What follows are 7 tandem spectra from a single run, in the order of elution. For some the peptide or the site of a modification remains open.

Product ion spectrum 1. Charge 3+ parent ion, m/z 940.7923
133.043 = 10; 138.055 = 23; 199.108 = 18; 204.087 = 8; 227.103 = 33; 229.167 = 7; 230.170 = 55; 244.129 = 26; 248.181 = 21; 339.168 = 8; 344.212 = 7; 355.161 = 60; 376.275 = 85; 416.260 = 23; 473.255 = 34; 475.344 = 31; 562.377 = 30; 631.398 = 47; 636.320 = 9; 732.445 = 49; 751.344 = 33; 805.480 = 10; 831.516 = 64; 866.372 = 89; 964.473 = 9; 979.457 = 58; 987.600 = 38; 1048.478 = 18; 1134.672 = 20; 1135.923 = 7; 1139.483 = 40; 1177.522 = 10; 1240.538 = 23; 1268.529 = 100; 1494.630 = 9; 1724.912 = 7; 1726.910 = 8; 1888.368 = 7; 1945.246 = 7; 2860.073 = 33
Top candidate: [TMT6plex]-NEYDDLC[Carbamidomethyl]EPEQFGVVM[Oxidation]SSVK[TMT6plex], probability 90%
Precursor error: +5.4 ppm | Cleavages seen: 12 of 19 | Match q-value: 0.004 | Neutral mass: 2819.355 Da
Annotation:
133.043 = 10 [C(cam) immonium]; 138.055 = 23 [unassigned]; 199.108 = 18 [int. EP-CO]; 204.087 = 8 [unassigned]; 227.103 = 33 [int. EP]; 229.167 = 7 [unassigned]; 230.170 = 55 [intact tag]; 244.129 = 26 [unassigned]; 248.181 = 21 [unassigned]; 339.168 = 8 [unassigned]; 344.212 = 7 [b1]; 355.161 = 60 [int. PEQ]; 376.275 = 85 [y1]; 416.260 = 23 [unassigned]; 473.255 = 34 [b2]; 475.344 = 31 [y2]; 562.377 = 30 [y3]; 631.398 = 47 [y4-H2O]; 636.320 = 9 [b3]; 732.445 = 49 [y5-CH4SO]; 751.344 = 33 [b4]; 805.480 = 10 [unassigned]; 831.516 = 64 [y6-CH4SO]; 866.372 = 89 [b5]; 964.473 = 9 [unassigned]; 979.457 = 58 [b6]; 987.600 = 38 [y8-CH4SO]; 1048.478 = 18 [unassigned]; 1134.672 = 20 [y9-CH4SO]; 1135.923 = 7 [unassigned]; 1139.483 = 40 [b7]; 1177.522 = 10 [unassigned]; 1240.538 = 23 [a8]; 1268.529 = 100 [b8]; 1494.630 = 9 [b10]; 1724.912 = 7 [unassigned]; 1726.910 = 8 [unassigned]; 1888.368 = 7 [unassigned]; 1945.246 = 7 [unassigned]; 2860.073 = 33 [unassigned]

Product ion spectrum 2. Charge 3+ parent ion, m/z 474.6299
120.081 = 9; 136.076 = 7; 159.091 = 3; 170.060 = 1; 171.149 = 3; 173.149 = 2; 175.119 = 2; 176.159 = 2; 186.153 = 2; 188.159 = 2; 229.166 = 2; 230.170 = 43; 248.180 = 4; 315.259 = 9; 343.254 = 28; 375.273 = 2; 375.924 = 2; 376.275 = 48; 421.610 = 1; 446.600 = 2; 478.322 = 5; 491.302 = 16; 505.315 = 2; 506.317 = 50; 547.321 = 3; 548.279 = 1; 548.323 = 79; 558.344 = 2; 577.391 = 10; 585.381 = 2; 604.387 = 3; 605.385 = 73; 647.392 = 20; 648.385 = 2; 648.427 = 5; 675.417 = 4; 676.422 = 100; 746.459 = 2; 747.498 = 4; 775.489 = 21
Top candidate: [TMT6plex]-LYVAVVGDK[TMT6plex], probability 99%
Precursor error: -1.2 ppm | Cleavages seen: 8 of 8 | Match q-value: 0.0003 | Neutral mass: 1420.868 Da
Annotation:
120.081 = 9 [unassigned]; 136.076 = 7 [Y immonium]; 159.091 = 3 [unassigned]; 170.060 = 1 [unassigned]; 171.149 = 3 [unassigned]; 173.149 = 2 [unassigned]; 175.119 = 2 [unassigned]; 176.159 = 2 [unassigned]; 186.153 = 2 [unassigned]; 188.159 = 2 [unassigned]; 229.166 = 2 [unassigned]; 230.170 = 43 [intact tag]; 248.180 = 4 [unassigned]; 315.259 = 9 [a1]; 343.254 = 28 [b1]; 375.273 = 2 [unassigned]; 375.924 = 2 [unassigned]; 376.275 = 48 [y1]; 421.610 = 1 [unassigned]; 446.600 = 2 [unassigned]; 478.322 = 5 [a2]; 491.302 = 16 [y2]; 505.315 = 2 [unassigned]; 506.317 = 50 [b2]; 547.321 = 3 [unassigned]; 548.279 = 1 [unassigned]; 548.323 = 79 [y3]; 558.344 = 2 [unassigned]; 577.391 = 10 [a3]; 585.381 = 2 [unassigned]; 604.387 = 3 [unassigned]; 605.385 = 73 [b3]; 647.392 = 20 [y4]; 648.385 = 2 [unassigned]; 648.427 = 5 [a4]; 675.417 = 4 [unassigned]; 676.422 = 100 [b4]; 746.459 = 2 [y5]; 747.498 = 4 [a5]; 775.489 = 21 [b5]

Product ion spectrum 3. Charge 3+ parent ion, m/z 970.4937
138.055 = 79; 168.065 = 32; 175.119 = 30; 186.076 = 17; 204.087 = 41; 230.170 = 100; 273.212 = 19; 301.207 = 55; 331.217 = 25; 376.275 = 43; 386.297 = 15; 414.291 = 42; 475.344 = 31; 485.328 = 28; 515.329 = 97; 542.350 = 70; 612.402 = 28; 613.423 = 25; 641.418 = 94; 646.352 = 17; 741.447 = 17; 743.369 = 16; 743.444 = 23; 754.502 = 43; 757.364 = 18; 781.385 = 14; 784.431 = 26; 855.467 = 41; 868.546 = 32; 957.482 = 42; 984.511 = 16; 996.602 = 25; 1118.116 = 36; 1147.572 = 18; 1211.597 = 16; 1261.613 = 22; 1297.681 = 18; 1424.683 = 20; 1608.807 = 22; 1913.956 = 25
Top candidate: [TMT6plex]-YVSHFETEGPHVLLYFDSVPTSR, probability 60%
Neutral mass: 2908.459 Da
Annotation:
138.055 = 79 [unassigned]; 168.065 = 32 [unassigned]; 175.119 = 30 [y1]; 186.076 = 17 [unassigned]; 204.087 = 41 [unassigned]; 230.170 = 100 [intact tag]; 273.212 = 19 [unassigned]; 301.207 = 55 [unassigned]; 331.217 = 25 [unassigned]; 376.275 = 43 [unassigned]; 386.297 = 15 [unassigned]; 414.291 = 42 [unassigned]; 475.344 = 31 [unassigned]; 485.328 = 28 [unassigned]; 515.329 = 97 [unassigned]; 542.350 = 70 [unassigned]; 612.402 = 28 [unassigned]; 613.423 = 25 [unassigned]; 641.418 = 94 [unassigned]; 646.352 = 17 [y6]; 741.447 = 17 [unassigned]; 743.369 = 16 [y7-H2O]; 743.444 = 23 [unassigned]; 754.502 = 43 [unassigned]; 757.364 = 18 [b11²⁺]; 781.385 = 14 [unassigned]; 784.431 = 26 [unassigned]; 855.467 = 41 [unassigned]; 868.546 = 32 [unassigned]; 957.482 = 42 [unassigned]; 984.511 = 16 [unassigned]; 996.602 = 25 [unassigned]; 1118.116 = 36 [unassigned]; 1147.572 = 18 [unassigned]; 1211.597 = 16 [unassigned]; 1261.613 = 22 [b9-H2O]; 1297.681 = 18 [y11]; 1424.683 = 20 [unassigned]; 1608.807 = 22 [unassigned]; 1913.956 = 25 [unassigned]

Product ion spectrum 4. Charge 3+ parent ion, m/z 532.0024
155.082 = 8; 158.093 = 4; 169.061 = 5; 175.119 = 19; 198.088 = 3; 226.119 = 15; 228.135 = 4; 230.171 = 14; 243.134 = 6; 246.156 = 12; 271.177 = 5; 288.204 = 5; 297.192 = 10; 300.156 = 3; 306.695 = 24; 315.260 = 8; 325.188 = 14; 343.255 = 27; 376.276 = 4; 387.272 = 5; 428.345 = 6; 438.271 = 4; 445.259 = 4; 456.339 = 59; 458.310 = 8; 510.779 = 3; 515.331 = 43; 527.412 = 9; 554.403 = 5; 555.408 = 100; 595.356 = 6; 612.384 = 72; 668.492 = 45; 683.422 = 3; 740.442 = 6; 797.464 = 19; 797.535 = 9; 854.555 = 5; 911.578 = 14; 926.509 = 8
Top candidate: [TMT6plex]-LLVLEGGAPGAVLR, probability 99%
Precursor error: +2.3 ppm | Cleavages seen: 13 of 13 | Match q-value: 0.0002 | Neutral mass: 1592.985 Da
Annotation:
155.082 = 8 [int. PG]; 158.093 = 4 [y1-NH3]; 169.061 = 5 [unassigned]; 175.119 = 19 [y1]; 198.088 = 3 [unassigned]; 226.119 = 15 [int. GAP]; 228.135 = 4 [int. GAV]; 230.171 = 14 [intact tag]; 243.134 = 6 [int. LE]; 246.156 = 12 [unassigned]; 271.177 = 5 [y2-NH3]; 288.204 = 5 [y2]; 297.192 = 10 [unassigned]; 300.156 = 3 [int. LEG]; 306.695 = 24 [y6²⁺]; 315.260 = 8 [a1]; 325.188 = 14 [int. PGAV]; 343.255 = 27 [b1]; 376.276 = 4 [unassigned]; 387.272 = 5 [y3]; 428.345 = 6 [a2]; 438.271 = 4 [int. PGAVL]; 445.259 = 4 [unassigned]; 456.339 = 59 [b2]; 458.310 = 8 [y4]; 510.779 = 3 [unassigned]; 515.331 = 43 [y5]; 527.412 = 9 [a3]; 554.403 = 5 [unassigned]; 555.408 = 100 [b3]; 595.356 = 6 [y6-NH3]; 612.384 = 72 [y6]; 668.492 = 45 [b4]; 683.422 = 3 [y7]; 740.442 = 6 [y8]; 797.464 = 19 [y9]; 797.535 = 9 [b5]; 854.555 = 5 [b6]; 911.578 = 14 [b7]; 926.509 = 8 [y10]

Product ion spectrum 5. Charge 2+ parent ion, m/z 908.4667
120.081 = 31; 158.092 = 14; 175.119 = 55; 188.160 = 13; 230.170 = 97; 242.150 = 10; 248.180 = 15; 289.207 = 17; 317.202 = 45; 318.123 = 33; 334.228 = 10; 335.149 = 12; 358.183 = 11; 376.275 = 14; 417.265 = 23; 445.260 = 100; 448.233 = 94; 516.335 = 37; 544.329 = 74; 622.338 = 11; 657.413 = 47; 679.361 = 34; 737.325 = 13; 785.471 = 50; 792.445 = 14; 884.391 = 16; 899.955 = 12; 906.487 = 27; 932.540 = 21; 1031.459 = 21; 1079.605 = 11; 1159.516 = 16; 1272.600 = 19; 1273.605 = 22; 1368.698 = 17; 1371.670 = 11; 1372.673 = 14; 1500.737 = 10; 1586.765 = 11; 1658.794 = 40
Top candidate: [TMT6plex]-SQVLQFFSSDIC[Carbamidomethyl]R, probability 99%
Precursor error: +0.0 ppm | Cleavages seen: 10 of 12 | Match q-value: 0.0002 | Neutral mass: 1814.919 Da
Annotation:
120.081 = 31 [F immonium]; 158.092 = 14 [y1-NH3]; 175.119 = 55 [y1]; 188.160 = 13 [unassigned]; 230.170 = 97 [intact tag]; 242.150 = 10 [int. LQ]; 248.180 = 15 [unassigned]; 289.207 = 17 [a1]; 317.202 = 45 [b1]; 318.123 = 33 [y2-NH3]; 334.228 = 10 [unassigned]; 335.149 = 12 [y2]; 358.183 = 11 [unassigned]; 376.275 = 14 [unassigned]; 417.265 = 23 [a2]; 445.260 = 100 [b2]; 448.233 = 94 [y3]; 516.335 = 37 [a3]; 544.329 = 74 [b3]; 622.338 = 11 [unassigned]; 657.413 = 47 [b4]; 679.361 = 34 [unassigned]; 737.325 = 13 [y6]; 785.471 = 50 [b5]; 792.445 = 14 [unassigned]; 884.391 = 16 [y7]; 899.955 = 12 [p-NH3²⁺]; 906.487 = 27 [unassigned]; 932.540 = 21 [b6]; 1031.459 = 21 [y8]; 1079.605 = 11 [b7]; 1159.516 = 16 [y9]; 1272.600 = 19 [y10]; 1273.605 = 22 [y10 M+1]; 1368.698 = 17 [b10]; 1371.670 = 11 [y11]; 1372.673 = 14 [y11 M+1]; 1500.737 = 10 [unassigned]; 1586.765 = 11 [unassigned]; 1658.794 = 40 [unassigned]

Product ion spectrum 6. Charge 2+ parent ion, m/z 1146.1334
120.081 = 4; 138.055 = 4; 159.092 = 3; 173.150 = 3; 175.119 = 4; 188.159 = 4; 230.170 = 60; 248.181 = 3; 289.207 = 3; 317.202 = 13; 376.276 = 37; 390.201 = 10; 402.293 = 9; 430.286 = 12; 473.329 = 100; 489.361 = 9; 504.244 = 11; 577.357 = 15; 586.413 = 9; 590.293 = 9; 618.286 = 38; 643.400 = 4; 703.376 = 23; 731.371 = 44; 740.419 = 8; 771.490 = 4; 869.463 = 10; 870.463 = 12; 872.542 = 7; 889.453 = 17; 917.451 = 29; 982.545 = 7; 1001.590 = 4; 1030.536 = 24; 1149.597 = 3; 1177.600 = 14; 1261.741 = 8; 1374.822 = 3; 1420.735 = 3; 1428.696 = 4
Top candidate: [TMT6plex]-C[Carbamidomethyl]NNLWLFLETGQLPK[TMT6plex], probability 99%
Precursor error: -1.2 ppm | Cleavages seen: 13 of 14 | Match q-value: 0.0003 | Neutral mass: 2290.252 Da
Annotation:
120.081 = 4 [F immonium]; 138.055 = 4 [unassigned]; 159.092 = 3 [W immonium]; 173.150 = 3 [unassigned]; 175.119 = 4 [unassigned]; 188.159 = 4 [unassigned]; 230.170 = 60 [intact tag]; 248.181 = 3 [unassigned]; 289.207 = 3 [unassigned]; 317.202 = 13 [unassigned]; 376.276 = 37 [y1]; 390.201 = 10 [b1]; 402.293 = 9 [unassigned]; 430.286 = 12 [unassigned]; 473.329 = 100 [y2]; 489.361 = 9 [unassigned]; 504.244 = 11 [b2]; 577.357 = 15 [unassigned]; 586.413 = 9 [y3]; 590.293 = 9 [a3]; 618.286 = 38 [b3]; 643.400 = 4 [unassigned]; 703.376 = 23 [a4]; 731.371 = 44 [b4]; 740.419 = 8 [unassigned]; 771.490 = 4 [y5]; 869.463 = 10 [unassigned]; 870.463 = 12 [unassigned]; 872.542 = 7 [y6]; 889.453 = 17 [a5]; 917.451 = 29 [b5]; 982.545 = 7 [unassigned]; 1001.590 = 4 [y7]; 1030.536 = 24 [b6]; 1149.597 = 3 [unassigned]; 1177.600 = 14 [b7]; 1261.741 = 8 [y9]; 1374.822 = 3 [y10]; 1420.735 = 3 [unassigned]; 1428.696 = 4 [unassigned]

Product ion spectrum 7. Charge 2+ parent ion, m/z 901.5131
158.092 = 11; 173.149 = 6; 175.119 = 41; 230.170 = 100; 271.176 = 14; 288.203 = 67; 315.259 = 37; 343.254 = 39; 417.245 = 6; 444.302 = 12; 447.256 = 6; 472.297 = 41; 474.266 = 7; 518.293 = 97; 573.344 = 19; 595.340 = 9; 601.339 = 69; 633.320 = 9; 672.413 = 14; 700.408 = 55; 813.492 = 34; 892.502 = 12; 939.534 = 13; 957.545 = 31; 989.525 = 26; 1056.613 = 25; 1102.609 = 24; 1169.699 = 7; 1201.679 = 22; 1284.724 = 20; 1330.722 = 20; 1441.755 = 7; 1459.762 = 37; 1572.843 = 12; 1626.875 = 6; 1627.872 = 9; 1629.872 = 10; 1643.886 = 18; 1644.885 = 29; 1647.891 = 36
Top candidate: [TMT6plex]-IEEVLSGVLDTELR, probability 99%
Precursor error: +4.5 ppm | Cleavages seen: 12 of 13 | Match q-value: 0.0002 | Neutral mass: 1801.012 Da
Annotation:
158.092 = 11 [y1-NH3]; 173.149 = 6 [unassigned]; 175.119 = 41 [y1]; 230.170 = 100 [intact tag]; 271.176 = 14 [y2-NH3]; 288.203 = 67 [y2]; 315.259 = 37 [a1]; 343.254 = 39 [b1]; 417.245 = 6 [y3]; 444.302 = 12 [a2]; 447.256 = 6 [unassigned]; 472.297 = 41 [b2]; 474.266 = 7 [unassigned]; 518.293 = 97 [y4]; 573.344 = 19 [a3]; 595.340 = 9 [unassigned]; 601.339 = 69 [b3]; 633.320 = 9 [y5]; 672.413 = 14 [a4]; 700.408 = 55 [b4]; 813.492 = 34 [b5]; 892.502 = 12 [p-H2O²⁺]; 939.534 = 13 [b7-H2O]; 957.545 = 31 [b7]; 989.525 = 26 [y9]; 1056.613 = 25 [b8]; 1102.609 = 24 [y10]; 1169.699 = 7 [b9]; 1201.679 = 22 [y11]; 1284.724 = 20 [b10]; 1330.722 = 20 [y12]; 1441.755 = 7 [y13-H2O]; 1459.762 = 37 [y13]; 1572.843 = 12 [unassigned]; 1626.875 = 6 [unassigned]; 1627.872 = 9 [unassigned]; 1629.872 = 10 [unassigned]; 1643.886 = 18 [unassigned]; 1644.885 = 29 [unassigned]; 1647.891 = 36 [unassigned]

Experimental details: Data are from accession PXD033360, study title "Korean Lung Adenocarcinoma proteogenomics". Sample: Homo sapiens. Sample details: material: lung tissue; clinical group: never-smoker lung adenocarcinoma without EGFR or ALK alteration; extract: tryptic peptides, high-pH reversed-phase fraction, global proteome; fraction: 21. The protease here was trypsin. The mass spectrometer used was Q Exactive, with HCD as the fragmentation method.